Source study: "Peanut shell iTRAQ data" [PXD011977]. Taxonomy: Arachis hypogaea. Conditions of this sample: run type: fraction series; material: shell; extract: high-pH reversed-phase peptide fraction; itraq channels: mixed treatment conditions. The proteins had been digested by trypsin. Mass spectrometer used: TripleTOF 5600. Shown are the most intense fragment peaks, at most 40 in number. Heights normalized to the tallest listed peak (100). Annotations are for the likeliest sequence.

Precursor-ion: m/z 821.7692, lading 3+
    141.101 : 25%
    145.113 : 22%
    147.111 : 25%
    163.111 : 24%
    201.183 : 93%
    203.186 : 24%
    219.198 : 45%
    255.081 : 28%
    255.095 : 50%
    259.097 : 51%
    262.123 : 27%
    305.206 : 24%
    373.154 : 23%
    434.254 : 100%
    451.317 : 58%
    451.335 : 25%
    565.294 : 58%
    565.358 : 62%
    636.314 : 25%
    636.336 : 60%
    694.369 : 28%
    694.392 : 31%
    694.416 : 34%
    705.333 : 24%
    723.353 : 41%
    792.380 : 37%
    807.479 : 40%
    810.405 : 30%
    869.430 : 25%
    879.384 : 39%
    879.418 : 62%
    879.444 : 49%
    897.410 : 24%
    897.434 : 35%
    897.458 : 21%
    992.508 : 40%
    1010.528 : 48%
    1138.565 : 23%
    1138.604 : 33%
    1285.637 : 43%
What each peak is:
- y1, 451.317
- y2, 565.358
- y3, 694.392
- y4, 807.479
- b1, 434.254
- b2, 565.294
- b3, 636.336
- b4, 723.353
- b5, 810.405
- b6, 897.434
- b7, 1010.528
- b8, 1138.565
- b9, 1285.637
- b5-H2O, 792.380
- b6-H2O, 879.418
- b7-H2O, 992.508
- a6, 869.430
Call: (+304.21)-EMASSSLQFNEQLENK(+304.21)
How sure: very high
Chemical formula: C91[13C]14H171N27[15N]2O36S; Calculated monoisotopic mass: 2462.2573 Da; Precursor mass error: +11.6 ppm; Backbone bonds with an ion: 13 of 15; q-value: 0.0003; Protein match: starch synthase (Ahy_A10g047675, A0A445B339); Measured neutral mass: 2462.286 Da